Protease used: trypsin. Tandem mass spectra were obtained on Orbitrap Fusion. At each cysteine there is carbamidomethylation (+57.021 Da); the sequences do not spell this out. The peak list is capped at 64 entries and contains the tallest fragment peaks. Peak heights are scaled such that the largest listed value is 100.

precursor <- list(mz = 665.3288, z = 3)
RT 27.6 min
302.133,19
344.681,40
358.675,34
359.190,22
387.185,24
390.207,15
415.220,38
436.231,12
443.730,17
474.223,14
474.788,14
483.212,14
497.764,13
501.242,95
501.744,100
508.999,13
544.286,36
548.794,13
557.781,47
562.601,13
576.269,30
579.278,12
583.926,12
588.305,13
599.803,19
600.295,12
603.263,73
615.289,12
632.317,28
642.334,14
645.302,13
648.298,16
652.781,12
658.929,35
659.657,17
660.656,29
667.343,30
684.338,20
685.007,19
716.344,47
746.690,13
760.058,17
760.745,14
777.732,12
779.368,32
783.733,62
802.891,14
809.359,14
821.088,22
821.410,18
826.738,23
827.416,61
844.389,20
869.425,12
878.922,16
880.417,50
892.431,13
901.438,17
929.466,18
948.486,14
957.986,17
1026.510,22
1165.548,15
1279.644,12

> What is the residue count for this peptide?
It has 17 residues.

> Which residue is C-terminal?
Lysine, symbol K.

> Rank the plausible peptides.
HQAHEIIGDLTNFQDQK
Confidence: 99%

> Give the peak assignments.
- 779.368: y6
- 880.417: y7
- 1165.548: y10
- 474.223: b4
- 603.263: b5
- 302.133: b5^2
- 716.344: b6
- 358.675: b6^2
- 415.220: b7^2
- 443.730: b8^2
- 501.242: b9^2
- 557.781: b10^2
- 802.891: b14^2
- 648.298: y5-NH3
- 869.425: b8-NH3
- 599.803: b11-NH3^2
- 659.657: p-NH3^3
- 387.185: int. GDLT
- 501.744: b9^2+i

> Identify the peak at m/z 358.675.
The signal at m/z 358.675 corresponds to b6^2, namely the first 6 residues (HQAHEI), charge 2+.